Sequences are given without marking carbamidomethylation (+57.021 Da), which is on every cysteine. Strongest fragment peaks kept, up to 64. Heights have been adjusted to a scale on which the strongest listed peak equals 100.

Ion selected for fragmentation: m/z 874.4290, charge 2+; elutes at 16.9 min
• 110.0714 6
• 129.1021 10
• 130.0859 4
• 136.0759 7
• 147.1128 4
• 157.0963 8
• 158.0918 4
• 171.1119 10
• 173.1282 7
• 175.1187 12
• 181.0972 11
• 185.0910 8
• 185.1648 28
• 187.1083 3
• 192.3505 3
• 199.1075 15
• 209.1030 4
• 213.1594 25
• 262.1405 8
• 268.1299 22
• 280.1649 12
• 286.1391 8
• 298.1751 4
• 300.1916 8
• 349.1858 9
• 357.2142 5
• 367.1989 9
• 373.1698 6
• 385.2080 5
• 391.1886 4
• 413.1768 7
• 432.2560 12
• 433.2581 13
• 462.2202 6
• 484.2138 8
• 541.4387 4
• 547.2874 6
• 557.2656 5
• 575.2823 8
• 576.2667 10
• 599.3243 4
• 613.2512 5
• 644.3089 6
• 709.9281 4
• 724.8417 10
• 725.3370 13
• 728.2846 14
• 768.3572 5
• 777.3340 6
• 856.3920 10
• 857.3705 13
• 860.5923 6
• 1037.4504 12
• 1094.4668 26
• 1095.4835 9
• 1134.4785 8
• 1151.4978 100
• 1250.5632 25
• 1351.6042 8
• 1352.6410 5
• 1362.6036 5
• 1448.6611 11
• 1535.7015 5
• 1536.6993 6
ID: LVSPTVGGYPSNNAEDK
Match probability: 99%
Formula: C75H118N20O28
Bonds covered: 13 of 16
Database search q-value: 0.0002
Protein: Oligopeptide ABC transporter, periplasmic oligopeptide-binding protein (VC_1091, Q9KT14)
Position in protein: 516-532
Species: Vibrio cholerae
Residues whose order the peaks leave open: L1-V2, Y9-P10, S11-N12
Ions assigned:
• 110.0714 6 [unassigned]
• 129.1021 10 [y1-H2O]
• 130.0859 4 [y1-NH3]
• 136.0759 7 [imm. Y]
• 147.1128 4 [y1]
• 157.0963 8 [int VG]
• 158.0918 4 [unassigned]
• 171.1119 10 [int PT-CO]
• 173.1282 7 [unassigned]
• 175.1187 12 [unassigned]
• 181.0972 11 [int PT-H2O]
• 185.0910 8 [int SP]
• 185.1648 28 [a2]
• 187.1083 3 [int VS]
• 192.3505 3 [unassigned]
• 199.1075 15 [int PT]
• 209.1030 4 [unassigned]
• 213.1594 25 [b2]
• 262.1405 8 [y2]
• 268.1299 22 [int SPT-H2O]
• 280.1649 12 [int PTV-H2O]
• 286.1391 8 [int SPT]
• 298.1751 4 [int PTV]
• 300.1916 8 [b3]
• 349.1858 9 [unassigned]
• 357.2142 5 [unassigned]
• 367.1989 9 [unassigned]
• 373.1698 6 [y3-H2O]
• 385.2080 5 [int VSPT]
• 391.1886 4 [y3]
• 413.1768 7 [int PSNN]
• 432.2560 12 [unassigned]
• 433.2581 13 [unassigned]
• 462.2202 6 [y4]
• 484.2138 8 [int PSNNA]
• 541.4387 4 [unassigned]
• 547.2874 6 [unassigned]
• 557.2656 5 [unassigned]
• 575.2823 8 [int PTVGGY]
• 576.2667 10 [y5]
• 599.3243 4 [unassigned]
• 613.2512 5 [unassigned]
• 644.3089 6 [unassigned]
• 709.9281 4 [unassigned]
• 724.8417 10 [y14++]
• 725.3370 13 [y14++ iso1]
• 728.2846 14 [unassigned]
• 768.3572 5 [y15++]
• 777.3340 6 [y7]
• 856.3920 10 [y8-H2O]
• 857.3705 13 [y8-NH3]
• 860.5923 6 [unassigned]
• 1037.4504 12 [y9]
• 1094.4668 26 [y10]
• 1095.4835 9 [unassigned]
• 1134.4785 8 [y11-NH3]
• 1151.4978 100 [y11]
• 1250.5632 25 [y12]
• 1351.6042 8 [y13]
• 1352.6410 5 [unassigned]
• 1362.6036 5 [unassigned]
• 1448.6611 11 [y14]
• 1535.7015 5 [y15]
• 1536.6993 6 [y15 iso1]

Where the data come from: Species of origin: Vibrio cholerae O1 biovar El Tor str. N16961. The sample: strain: N16961; material: membrane fraction; fraction: gel band 10. Proteins were subjected to digestion with trypsin. Spectra were acquired on Orbitrap Fusion Lumos.